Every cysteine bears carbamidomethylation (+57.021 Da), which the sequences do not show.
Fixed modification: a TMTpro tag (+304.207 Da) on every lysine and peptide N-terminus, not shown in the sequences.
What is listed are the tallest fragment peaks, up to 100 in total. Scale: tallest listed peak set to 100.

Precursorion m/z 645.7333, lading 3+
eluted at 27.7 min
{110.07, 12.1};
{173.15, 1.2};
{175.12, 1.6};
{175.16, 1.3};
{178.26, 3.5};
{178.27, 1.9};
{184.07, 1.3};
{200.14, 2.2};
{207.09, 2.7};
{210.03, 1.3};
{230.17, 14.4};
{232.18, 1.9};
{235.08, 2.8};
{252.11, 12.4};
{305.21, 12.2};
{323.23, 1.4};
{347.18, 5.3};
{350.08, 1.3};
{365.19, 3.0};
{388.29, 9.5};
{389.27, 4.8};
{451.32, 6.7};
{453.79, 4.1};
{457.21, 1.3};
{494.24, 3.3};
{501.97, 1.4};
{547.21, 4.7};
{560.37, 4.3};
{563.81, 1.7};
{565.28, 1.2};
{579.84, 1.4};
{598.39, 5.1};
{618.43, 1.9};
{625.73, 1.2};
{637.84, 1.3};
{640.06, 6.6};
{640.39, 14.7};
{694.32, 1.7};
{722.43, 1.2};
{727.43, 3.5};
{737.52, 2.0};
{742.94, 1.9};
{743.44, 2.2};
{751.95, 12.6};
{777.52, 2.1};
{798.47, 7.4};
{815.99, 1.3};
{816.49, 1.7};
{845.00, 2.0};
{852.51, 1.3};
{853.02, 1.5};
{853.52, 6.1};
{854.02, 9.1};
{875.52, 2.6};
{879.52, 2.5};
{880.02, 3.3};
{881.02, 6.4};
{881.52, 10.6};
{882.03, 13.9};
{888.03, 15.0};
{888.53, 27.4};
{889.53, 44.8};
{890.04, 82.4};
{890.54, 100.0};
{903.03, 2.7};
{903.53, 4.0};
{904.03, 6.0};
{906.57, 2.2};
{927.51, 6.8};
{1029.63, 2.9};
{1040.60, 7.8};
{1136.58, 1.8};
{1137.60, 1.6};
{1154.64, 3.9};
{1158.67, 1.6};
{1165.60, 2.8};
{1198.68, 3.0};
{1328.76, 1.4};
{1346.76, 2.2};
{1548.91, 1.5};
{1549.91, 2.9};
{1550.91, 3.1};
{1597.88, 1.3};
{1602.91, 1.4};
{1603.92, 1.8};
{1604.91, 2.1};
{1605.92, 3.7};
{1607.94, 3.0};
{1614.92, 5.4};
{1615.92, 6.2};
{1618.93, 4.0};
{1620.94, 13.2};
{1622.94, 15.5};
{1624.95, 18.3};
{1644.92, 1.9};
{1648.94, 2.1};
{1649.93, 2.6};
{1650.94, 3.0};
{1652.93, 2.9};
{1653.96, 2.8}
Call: KYEEVARK
Certainty: 90%
Elemental formula: C69[13C]21H150N16[15N]6O23 | Calculated monoisotopic mass: 1934.1771 Da | Share of listed intensity explained: 10% | Cleavages seen: 4 of 7 | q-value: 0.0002 | Precursor neutral mass: 1934.178 Da
Ions assigned: 451.32: y1, 777.52: y4, 389.27: y4++, 906.57: y5, 453.79: y5++, 1198.68: y7, 737.52: b1, 1029.63: b3, 1158.67: b4, 579.84: b4++, 742.94: b7++, 640.06: p-NH3+++, 305.21: cleaved tag, 640.39: p-NH3+++ iso1, 743.44: b7++ iso1

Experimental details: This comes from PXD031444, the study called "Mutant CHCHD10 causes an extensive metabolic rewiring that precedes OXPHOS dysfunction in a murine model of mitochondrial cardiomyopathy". The sample was prepared from Mus musculus. Sample conditions: material: heart. Cleavage enzyme: trypsin. MS/MS on Orbitrap Fusion Lumos, fragmentation by HCD.